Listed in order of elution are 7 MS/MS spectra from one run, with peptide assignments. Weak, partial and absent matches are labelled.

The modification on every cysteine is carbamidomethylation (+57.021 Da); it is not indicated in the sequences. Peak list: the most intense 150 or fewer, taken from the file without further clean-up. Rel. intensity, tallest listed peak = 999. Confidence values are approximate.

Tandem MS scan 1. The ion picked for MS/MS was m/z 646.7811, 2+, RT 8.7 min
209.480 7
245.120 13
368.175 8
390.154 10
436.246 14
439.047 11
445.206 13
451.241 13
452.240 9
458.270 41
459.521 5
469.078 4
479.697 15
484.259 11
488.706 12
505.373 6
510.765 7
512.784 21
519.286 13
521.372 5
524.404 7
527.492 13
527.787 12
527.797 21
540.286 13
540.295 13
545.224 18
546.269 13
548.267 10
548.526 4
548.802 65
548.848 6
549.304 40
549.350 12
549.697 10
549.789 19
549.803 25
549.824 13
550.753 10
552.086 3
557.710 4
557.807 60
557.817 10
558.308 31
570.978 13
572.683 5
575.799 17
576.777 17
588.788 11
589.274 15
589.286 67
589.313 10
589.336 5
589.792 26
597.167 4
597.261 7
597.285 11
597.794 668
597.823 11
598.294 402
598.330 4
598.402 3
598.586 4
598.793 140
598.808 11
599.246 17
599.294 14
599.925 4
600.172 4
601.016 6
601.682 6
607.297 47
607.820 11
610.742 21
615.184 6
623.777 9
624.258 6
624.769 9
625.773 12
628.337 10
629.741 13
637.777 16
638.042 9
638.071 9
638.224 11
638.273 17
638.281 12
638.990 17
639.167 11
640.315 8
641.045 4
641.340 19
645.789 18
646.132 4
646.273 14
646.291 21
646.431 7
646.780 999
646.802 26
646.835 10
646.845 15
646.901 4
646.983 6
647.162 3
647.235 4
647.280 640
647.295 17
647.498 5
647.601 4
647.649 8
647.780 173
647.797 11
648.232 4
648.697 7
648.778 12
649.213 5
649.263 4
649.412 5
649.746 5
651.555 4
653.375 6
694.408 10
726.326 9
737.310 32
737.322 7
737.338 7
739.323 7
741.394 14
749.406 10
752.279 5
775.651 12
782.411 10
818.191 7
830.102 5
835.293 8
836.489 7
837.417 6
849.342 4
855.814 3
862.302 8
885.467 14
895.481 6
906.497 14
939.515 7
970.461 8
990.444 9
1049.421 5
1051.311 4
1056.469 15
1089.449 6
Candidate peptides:
* S(ph)RSRTS(ph)PVSR: 60%
* SRS(ph)RTS(ph)PVSR: 20%
* something else: 20%
Neutral mass: 1291.548 Da
Marked peaks, taking the likeliest candidate:
458.270  y4
726.326  y6
835.293  b6
245.120  y2-NH3
628.337  y6-H3PO4
436.246  y8-H3PO4^2
737.310  b6-H3PO4
597.794  precursor-H3PO4^2
637.777  precursor-H2O^2
638.273  precursor-NH3^2
646.780  precursor^2
598.294  precursor-H3PO4^2 isotope

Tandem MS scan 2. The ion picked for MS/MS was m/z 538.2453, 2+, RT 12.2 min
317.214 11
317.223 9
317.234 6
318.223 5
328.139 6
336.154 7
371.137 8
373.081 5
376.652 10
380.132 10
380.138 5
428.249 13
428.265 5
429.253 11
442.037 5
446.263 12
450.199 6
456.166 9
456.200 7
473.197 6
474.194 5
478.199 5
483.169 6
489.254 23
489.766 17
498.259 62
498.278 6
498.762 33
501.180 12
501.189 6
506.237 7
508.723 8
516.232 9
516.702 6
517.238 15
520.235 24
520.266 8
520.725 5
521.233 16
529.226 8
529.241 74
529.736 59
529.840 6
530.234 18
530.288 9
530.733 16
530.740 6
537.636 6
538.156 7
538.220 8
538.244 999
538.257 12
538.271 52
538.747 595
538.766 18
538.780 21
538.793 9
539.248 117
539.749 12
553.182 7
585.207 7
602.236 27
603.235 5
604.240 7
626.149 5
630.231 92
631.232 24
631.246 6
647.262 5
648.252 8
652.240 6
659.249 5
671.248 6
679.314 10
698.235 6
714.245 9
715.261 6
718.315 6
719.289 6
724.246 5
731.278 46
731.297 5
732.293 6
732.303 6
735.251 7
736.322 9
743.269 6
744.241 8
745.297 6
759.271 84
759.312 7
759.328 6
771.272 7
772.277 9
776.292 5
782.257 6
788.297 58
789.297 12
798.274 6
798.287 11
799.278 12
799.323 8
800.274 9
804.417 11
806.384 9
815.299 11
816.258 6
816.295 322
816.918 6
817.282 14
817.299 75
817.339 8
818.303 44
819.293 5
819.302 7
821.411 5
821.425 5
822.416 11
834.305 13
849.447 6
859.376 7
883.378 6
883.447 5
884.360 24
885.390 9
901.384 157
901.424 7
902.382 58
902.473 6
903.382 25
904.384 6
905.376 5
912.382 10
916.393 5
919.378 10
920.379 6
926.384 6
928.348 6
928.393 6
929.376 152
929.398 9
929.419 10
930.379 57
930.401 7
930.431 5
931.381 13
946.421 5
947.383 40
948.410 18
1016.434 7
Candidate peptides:
* RTY(ph)EEGLK: 95%
Modified residues: phosphorylation on Y3 | Calculated mass: 1074.4747 Da | Species: Homo sapiens | Neutral mass: 1074.476 Da
Marked peaks:
317.214  y3
446.263  y4
919.378  y7
501.189  b3
630.231  b4
759.271  b5
380.132  b5^2
816.295  b6
929.376  b7
428.249  y4-H2O
901.384  y7-H2O
483.169  b3-H2O
371.137  b5-H2O^2
798.287  b6-H2O
799.278  b6-NH3
473.197  a3
602.236  a4
731.278  a5
788.297  a6
489.254  precursor-H3PO4^2
529.241  precursor-H2O^2
529.736  precursor-NH3^2
538.244  precursor^2
373.081  internal-Y(ph)E
530.234  precursor-NH3^2 isotope
530.733  precursor-NH3^2 2nd isotope
530.740  precursor-NH3^2 2nd isotope
538.747  precursor^2 isotope
603.235  a4 isotope
631.232  b4 isotope
789.297  a6 isotope
817.299  b6 isotope
818.303  b6 2nd isotope
819.302  b6 3rd isotope
902.382  y7-H2O isotope
903.382  y7-H2O 2nd isotope
904.384  y7-H2O 3rd isotope
920.379  y7 isotope
930.379  b7 isotope
931.381  b7 2nd isotope

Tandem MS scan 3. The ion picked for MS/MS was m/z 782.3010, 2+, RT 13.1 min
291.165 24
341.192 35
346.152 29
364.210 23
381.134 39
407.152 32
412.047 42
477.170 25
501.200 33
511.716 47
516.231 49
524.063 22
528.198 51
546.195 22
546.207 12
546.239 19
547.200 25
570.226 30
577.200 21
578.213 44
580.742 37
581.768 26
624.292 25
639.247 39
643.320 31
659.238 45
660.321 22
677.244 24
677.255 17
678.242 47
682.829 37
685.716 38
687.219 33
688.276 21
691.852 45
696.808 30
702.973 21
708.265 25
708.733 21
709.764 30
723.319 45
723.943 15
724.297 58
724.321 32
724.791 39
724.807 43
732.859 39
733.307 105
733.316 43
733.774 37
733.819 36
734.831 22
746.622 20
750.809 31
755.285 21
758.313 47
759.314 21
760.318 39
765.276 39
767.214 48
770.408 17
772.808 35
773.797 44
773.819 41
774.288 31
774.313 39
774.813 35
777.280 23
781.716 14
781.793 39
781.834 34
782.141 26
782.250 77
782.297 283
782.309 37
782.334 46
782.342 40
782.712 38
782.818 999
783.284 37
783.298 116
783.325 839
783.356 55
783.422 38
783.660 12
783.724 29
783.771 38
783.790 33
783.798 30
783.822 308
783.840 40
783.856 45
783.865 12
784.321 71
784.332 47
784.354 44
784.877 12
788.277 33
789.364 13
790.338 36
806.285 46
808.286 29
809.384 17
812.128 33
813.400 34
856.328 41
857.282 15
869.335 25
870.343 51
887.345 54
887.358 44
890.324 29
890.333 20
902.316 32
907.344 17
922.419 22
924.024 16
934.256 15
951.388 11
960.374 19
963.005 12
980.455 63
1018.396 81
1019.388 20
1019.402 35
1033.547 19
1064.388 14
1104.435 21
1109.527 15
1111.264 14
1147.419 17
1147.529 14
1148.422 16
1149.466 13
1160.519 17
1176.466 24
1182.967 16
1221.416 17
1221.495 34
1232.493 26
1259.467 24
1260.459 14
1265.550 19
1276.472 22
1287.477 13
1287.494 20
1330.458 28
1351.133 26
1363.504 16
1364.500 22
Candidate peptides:
* AESEEMETS(ph)QAGSK: 60%
* AESEEMETSQAGS(ph)K: 40%
Species: Homo sapiens | Neutral mass: 1562.587 Da
Marked peaks, taking the likeliest candidate:
291.165  y3
758.313  y7
887.345  y8
1018.396  y9
1147.419  y10
1276.472  y11
1363.504  y12
546.195  b5
677.244  b6
806.285  b7
907.344  b8
1330.458  b12
639.247  y6-H2O
660.321  y7-H3PO4
789.364  y8-H3PO4
869.335  y8-H2O
1259.467  y11-NH3
1265.550  y12-H3PO4
528.198  b5-H2O
659.238  b6-H2O
788.277  b7-H2O
1104.435  b10-H3PO4
1232.493  b12-H3PO4
733.307  precursor-H3PO4^2
773.797  precursor-NH3^2
782.297  precursor^2
759.314  y7 isotope
1019.402  y9 isotope
1148.422  y10 isotope
1364.500  y12 isotope

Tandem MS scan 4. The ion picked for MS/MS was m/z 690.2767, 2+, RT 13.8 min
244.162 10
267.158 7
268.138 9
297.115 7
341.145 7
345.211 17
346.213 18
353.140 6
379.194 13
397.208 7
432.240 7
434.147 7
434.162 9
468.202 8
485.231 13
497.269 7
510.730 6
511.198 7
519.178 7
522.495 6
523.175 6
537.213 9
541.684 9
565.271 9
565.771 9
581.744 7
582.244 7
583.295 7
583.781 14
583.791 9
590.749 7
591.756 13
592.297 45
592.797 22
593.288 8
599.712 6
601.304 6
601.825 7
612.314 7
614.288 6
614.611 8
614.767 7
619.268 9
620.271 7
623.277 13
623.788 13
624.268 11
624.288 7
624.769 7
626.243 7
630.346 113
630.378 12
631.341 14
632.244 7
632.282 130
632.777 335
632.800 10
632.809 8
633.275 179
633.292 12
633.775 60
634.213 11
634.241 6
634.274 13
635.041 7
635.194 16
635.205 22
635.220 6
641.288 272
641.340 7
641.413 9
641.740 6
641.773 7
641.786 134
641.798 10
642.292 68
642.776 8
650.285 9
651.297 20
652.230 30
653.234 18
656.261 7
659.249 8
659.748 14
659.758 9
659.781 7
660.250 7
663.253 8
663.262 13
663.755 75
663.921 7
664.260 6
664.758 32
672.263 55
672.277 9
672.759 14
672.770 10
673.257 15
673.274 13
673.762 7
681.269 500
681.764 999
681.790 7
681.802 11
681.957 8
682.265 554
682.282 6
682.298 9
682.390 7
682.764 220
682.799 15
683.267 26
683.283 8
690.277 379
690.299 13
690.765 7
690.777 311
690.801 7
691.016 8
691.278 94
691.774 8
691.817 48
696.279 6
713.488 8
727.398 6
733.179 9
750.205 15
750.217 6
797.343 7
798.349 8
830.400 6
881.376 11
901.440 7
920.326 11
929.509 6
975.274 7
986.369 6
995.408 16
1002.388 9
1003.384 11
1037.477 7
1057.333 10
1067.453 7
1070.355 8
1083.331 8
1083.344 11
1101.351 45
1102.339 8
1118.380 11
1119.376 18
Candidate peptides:
* QRS(ph)MS(ph)PTSTPK: 90%
Modified residues: phosphorylation on S3 and phosphorylation on S5 | Calculated mass: 1378.5353 Da | Species: Homo sapiens | Neutral mass: 1378.539 Da
Marked peaks:
244.162  y2
345.211  y3
432.240  y4
630.346  y6
797.343  y7
626.243  y10^2
750.205  b5
830.400  y8-H3PO4
267.158  b2-H2O
268.138  b2-NH3
434.162  b3-H2O
485.231  b4-H3PO4
652.230  b5-H3PO4
733.179  b5-NH3
1118.380  b9-H2O
1119.376  b9-NH3
641.288  precursor-H3PO4^2
681.269  precursor-H2O^2
681.764  precursor-NH3^2
690.277  precursor^2
653.234  b5-H3PO4 isotope
690.777  precursor^2 isotope
691.278  precursor^2 2nd isotope
691.774  precursor^2 3rd isotope

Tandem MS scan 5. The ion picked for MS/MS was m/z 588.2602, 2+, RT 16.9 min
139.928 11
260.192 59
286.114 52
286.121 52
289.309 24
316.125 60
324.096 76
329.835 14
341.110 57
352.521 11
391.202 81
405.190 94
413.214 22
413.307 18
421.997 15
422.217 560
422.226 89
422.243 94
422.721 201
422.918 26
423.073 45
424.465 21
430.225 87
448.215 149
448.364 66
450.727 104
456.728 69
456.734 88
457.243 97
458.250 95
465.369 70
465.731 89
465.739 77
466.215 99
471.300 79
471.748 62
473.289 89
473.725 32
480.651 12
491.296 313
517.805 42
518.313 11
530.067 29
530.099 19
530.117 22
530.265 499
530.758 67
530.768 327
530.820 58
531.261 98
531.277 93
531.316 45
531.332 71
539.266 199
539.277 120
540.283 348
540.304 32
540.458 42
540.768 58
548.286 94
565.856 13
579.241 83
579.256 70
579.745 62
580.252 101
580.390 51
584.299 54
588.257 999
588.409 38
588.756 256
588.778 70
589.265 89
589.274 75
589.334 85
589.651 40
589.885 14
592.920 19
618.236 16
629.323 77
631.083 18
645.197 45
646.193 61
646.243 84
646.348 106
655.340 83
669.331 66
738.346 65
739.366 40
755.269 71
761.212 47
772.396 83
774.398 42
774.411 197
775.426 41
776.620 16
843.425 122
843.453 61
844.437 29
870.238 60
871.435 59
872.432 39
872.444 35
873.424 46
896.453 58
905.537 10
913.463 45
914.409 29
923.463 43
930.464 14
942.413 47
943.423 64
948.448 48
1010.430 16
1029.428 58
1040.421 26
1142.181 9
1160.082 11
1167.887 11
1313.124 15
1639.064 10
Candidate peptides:
* FSS(ph)QDDRLK: 98%
Modified residues: phosphorylation on S3 | Calculated mass: 1174.5020 Da | Species: Homo sapiens | Neutral mass: 1174.506 Da
Marked peaks:
260.192  y2
531.332  y4
646.348  y5
774.411  y6
645.197  b5
629.323  y5-NH3
843.425  y7-H3PO4
422.217  y7-H3PO4^2
930.464  y8-H3PO4
1010.430  y8-H2O
465.739  y8-H3PO4^2
466.215  b8-H3PO4^2
539.266  precursor-H3PO4^2
579.256  precursor-H2O^2
588.257  precursor^2
422.721  y7-H3PO4^2 isotope
588.756  precursor^2 isotope

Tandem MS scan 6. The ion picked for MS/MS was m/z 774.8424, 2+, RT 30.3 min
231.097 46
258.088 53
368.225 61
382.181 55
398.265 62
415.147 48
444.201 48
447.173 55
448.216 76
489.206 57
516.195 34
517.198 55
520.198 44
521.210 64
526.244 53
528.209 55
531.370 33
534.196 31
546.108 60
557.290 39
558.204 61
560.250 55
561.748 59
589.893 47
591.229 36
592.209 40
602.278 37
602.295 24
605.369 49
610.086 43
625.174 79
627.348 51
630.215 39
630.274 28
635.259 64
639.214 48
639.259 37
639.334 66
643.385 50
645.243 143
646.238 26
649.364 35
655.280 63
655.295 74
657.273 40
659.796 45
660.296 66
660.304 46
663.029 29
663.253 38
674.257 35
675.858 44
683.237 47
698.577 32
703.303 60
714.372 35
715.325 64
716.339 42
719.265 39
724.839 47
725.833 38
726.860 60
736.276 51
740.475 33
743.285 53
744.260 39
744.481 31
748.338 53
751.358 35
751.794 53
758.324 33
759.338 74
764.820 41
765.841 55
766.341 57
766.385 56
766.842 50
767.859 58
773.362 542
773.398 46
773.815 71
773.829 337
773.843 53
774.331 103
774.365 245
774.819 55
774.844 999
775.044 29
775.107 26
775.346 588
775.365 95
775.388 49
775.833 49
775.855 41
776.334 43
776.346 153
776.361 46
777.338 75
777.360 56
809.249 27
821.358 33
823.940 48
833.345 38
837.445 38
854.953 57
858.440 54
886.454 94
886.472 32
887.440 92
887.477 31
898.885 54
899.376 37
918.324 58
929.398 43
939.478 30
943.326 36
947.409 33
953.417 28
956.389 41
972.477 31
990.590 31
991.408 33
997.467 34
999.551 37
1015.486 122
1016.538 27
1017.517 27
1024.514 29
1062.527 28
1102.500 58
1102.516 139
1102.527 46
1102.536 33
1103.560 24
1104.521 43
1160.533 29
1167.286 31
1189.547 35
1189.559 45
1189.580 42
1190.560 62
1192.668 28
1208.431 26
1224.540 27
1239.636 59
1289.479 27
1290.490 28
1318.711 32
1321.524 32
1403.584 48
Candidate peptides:
* TEESSELGNY(ph)VIK: 99%
Modified residues: phosphorylation on Y10 | Calculated mass: 1547.6756 Da | Species: Homo sapiens | Neutral mass: 1547.670 Da
Marked peaks:
602.295  y4
716.339  y5
886.454  y7
1015.486  y8
1102.516  y9
1189.547  y10
659.796  y11^2
231.097  b2
447.173  b4
534.196  b5
663.253  b6
833.345  b8
947.409  b9
1289.479  b11
997.467  y8-H2O
715.325  y12-H2O^2
516.195  b5-H2O
645.243  b6-H2O
758.324  b7-H2O
929.398  b9-H2O
765.841  precursor-H2O^2
766.341  precursor-NH3^2
774.844  precursor^2
660.296  y11^2 isotope
660.304  y11^2 isotope
766.842  precursor-NH3^2 isotope
775.346  precursor^2 isotope
1290.490  b11 isotope

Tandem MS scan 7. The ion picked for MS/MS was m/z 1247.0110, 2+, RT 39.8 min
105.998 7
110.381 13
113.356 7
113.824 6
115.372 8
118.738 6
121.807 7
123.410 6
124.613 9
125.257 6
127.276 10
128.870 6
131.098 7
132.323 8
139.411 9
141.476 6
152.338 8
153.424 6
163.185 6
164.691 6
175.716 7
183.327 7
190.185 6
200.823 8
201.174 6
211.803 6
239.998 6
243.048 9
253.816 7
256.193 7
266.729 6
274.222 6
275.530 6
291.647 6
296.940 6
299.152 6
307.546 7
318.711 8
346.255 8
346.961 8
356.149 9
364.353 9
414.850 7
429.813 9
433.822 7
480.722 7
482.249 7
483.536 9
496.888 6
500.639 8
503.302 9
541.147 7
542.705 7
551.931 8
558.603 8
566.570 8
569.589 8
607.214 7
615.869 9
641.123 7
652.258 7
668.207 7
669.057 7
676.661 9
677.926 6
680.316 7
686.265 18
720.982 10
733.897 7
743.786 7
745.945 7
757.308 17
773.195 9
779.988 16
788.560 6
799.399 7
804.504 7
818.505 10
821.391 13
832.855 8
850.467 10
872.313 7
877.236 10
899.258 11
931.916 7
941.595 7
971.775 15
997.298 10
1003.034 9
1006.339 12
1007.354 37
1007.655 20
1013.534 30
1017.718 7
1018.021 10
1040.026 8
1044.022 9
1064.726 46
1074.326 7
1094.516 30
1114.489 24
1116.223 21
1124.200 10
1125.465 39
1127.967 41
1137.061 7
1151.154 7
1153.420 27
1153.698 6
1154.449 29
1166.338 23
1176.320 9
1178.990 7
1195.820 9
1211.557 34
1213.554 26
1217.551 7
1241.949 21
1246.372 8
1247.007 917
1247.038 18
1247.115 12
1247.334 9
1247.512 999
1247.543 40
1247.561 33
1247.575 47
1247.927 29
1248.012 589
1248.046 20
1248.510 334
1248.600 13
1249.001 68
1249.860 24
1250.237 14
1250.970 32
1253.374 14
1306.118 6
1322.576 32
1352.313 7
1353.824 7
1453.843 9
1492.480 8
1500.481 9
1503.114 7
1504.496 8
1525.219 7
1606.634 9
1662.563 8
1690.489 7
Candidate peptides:
* ENPSEEAQNLVEFTDEEGY(ph)GR: 90%
Modified residues: phosphorylation on Y19 | Calculated mass: 2492.0017 Da | Species: Homo sapiens | Neutral mass: 2492.007 Da
Marked peaks:
1153.420  y9
1125.465  y19^2
686.265  b6
757.308  b7
1211.557  b11
1322.576  b12-H2O
1247.007  precursor^2

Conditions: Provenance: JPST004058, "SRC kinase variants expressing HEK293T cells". Sample: Homo sapiens. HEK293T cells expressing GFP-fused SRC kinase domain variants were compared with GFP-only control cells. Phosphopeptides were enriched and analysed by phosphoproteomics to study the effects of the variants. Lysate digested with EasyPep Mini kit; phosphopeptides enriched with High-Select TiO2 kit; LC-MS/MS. Protease: trypsin.